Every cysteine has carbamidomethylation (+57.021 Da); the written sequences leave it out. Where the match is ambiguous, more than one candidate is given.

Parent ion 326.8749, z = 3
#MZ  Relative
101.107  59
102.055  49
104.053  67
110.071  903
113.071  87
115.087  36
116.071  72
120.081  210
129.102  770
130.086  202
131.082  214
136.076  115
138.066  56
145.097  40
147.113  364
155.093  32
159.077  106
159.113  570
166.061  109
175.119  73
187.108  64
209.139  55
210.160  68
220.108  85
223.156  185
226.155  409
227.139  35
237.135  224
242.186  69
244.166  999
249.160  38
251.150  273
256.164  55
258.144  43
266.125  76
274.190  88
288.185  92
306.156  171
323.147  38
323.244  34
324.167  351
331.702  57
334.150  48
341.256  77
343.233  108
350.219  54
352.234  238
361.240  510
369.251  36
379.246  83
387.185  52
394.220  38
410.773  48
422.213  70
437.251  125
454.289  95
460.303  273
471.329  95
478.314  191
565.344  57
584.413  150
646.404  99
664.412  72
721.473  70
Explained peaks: 147.113 is y(1) +K, 244.166 is y(2) +P, 343.233 is y(3) +V, 471.329 is y(4) +K, 584.413 is y(5) +I, 721.473 is y(6) +H, 361.240 is y(6)²⁺, 410.773 is y(7)²⁺ +V, 454.289 is y(8)²⁺ +S, 159.077 is b(2) +AS, 258.144 is b(3) +V, 129.102 is y(1)-H2O, 130.086 is y(1)-NH3, 226.155 is y(2)-H2O, 227.139 is y(2)-NH3, 131.082 is a(2), 306.156 is internal SVH-H2O, 324.167 is internal SVH, 341.256 is internal IKV, 350.219 is internal VHI, 379.246 is internal HIK, 437.251 is internal SVHI, 478.314 is internal VHIK, 101.107 is Imm-K, 110.071 is Imm-H
Best hit: ASVHIKVPK (prob. 99%)
Formula: C45H79N13O11
Monoisotopic mass: 977.6022 Da
Intensity explained: 61%
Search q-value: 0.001

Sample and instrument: The digest was prepared with trypsin. Acquisition details: instrument Q Exactive Plus, fragmentation HCD.